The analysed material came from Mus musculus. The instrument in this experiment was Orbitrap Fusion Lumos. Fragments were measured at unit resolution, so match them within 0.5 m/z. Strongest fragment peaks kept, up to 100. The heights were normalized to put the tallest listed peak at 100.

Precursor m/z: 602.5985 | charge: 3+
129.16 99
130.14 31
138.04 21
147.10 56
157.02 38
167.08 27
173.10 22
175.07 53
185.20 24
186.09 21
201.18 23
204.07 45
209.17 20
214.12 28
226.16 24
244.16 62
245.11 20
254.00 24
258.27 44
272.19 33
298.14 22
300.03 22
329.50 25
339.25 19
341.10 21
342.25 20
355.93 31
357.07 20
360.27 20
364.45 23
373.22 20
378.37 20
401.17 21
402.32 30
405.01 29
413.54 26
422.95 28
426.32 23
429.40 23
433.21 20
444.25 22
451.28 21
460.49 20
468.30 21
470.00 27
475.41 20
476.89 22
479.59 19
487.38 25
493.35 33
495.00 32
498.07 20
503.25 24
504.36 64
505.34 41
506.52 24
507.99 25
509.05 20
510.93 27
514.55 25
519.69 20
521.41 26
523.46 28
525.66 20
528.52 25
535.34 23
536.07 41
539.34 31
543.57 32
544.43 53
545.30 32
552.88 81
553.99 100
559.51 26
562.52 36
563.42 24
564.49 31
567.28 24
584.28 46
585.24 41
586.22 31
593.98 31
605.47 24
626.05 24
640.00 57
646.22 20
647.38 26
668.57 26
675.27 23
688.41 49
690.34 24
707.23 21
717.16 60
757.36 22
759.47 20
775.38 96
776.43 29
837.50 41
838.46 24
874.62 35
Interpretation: SSTPGS[Phospho]PTHVSSGPNASR
Match probability: 35%
Alternatives: SS[Phospho]TPGSPTHVSSGPNASR (confidence 35%); S[Phospho]STPGSPTHVSSGPNASR (confidence 15%); SST[Phospho]PGSPTHVSSGPNASR (confidence 5%)
Positional isomers that this scan does not fully resolve.
Protein match: HUWE1-associated protein modifying stress responses (Hapstr1, Q14AM7)
Residues: 207-224
Taxon: Mus musculus
Observed mass: 1804.774 Da
Peak labels, taking the likeliest candidate: 147.10 (a2); 175.07 (y1 or b2); 373.22 (b4); 510.93 (b11-H3PO4 2+ or y15 3+); 544.43 (y5); 605.47 (y12 2+); 688.41 (y7); 717.16 (y14 2+ or y15-H3PO4 2+); 775.38 (y8); 776.43 (y8 iso1); 874.62 (y9)